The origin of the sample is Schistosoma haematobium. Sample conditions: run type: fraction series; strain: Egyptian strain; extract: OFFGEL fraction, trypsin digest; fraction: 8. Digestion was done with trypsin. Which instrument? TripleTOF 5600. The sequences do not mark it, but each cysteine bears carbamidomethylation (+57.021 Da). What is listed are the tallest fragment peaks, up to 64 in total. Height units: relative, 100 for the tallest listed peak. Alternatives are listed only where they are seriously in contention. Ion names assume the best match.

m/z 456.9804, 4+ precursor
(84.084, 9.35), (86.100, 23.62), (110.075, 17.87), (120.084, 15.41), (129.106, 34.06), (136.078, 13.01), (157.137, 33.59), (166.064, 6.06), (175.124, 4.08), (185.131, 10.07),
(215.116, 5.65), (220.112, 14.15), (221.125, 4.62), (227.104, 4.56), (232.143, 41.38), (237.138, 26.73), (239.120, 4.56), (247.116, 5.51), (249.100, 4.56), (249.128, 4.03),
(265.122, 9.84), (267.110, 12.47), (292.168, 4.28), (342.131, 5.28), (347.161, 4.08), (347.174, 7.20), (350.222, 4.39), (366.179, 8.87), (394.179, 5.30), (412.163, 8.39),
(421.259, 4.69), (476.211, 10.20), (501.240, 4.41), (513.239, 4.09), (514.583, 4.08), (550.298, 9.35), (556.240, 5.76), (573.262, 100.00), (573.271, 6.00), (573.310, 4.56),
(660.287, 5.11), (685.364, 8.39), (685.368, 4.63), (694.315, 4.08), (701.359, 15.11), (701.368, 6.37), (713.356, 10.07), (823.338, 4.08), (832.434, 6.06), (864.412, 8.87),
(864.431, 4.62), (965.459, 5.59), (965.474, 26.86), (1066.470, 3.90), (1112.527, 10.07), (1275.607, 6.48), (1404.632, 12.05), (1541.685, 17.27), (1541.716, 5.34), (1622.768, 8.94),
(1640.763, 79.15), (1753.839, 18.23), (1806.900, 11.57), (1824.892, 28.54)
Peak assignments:
573.262	y5
1640.763	y13
232.143	y2
1824.892	precursor
965.474	y8
1753.839	y14
120.084	immonium F
701.359	y6
136.078	immonium Y
267.110	internal-HE
1404.632	y11
476.211	y4
185.131	b2
713.356	b6
1112.527	y9
550.298	b5
1622.768	y13-H2O
366.179	internal-VHE
864.412	y7
1275.607	y10
556.240	y5-NH3
215.116	y2-NH3
1541.716	y12
342.131	internal-PED
421.259	b4
685.368	a6
227.104	internal-PE
249.100	internal-HE-H2O
292.168	internal-YK
347.161	y3
694.315	y11-NH3²⁺
Proposed peptide: ALVHEYFTYKPEDGR
ID confidence: 99%
PTMs: none
Monoisotopic mass: 1823.8842 Da
Precursor mass error: +4.5 ppm
Residues the ladder does not order: G14-R15